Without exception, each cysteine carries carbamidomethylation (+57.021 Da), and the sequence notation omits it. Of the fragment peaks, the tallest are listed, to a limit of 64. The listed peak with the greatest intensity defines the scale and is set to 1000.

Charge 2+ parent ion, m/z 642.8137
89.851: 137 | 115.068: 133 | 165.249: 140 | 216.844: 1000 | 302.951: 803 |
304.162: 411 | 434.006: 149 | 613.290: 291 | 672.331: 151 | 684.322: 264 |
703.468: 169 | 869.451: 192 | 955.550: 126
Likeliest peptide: (+42.01)-ANSTGKAPPDER [probable]
Calculated monoisotopic mass: 1283.6106 Da
Precursor error: +1.8 ppm
Intensity explained: 33%
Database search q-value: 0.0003
Protein's organism: Homo sapiens
Measured neutral mass: 1283.613 Da
Stretches of unproven order: A1-T4, G5-K6, P8-D10, E11-R12
Peak assignments: 304.162 [y2]; 613.290 [y5]; 672.331 [b7]; 684.322 [y6]; 869.451 [y8]

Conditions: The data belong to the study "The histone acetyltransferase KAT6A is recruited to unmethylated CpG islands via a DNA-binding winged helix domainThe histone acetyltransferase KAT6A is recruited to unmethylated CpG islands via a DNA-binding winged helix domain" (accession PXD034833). Organism(s): Homo sapiens. The sample: strain: HEK293; material: cells; extract: FLAG immunoprecipitation. Digestion: trypsin. Which instrument and fragmentation? Q Exactive HF and HCD.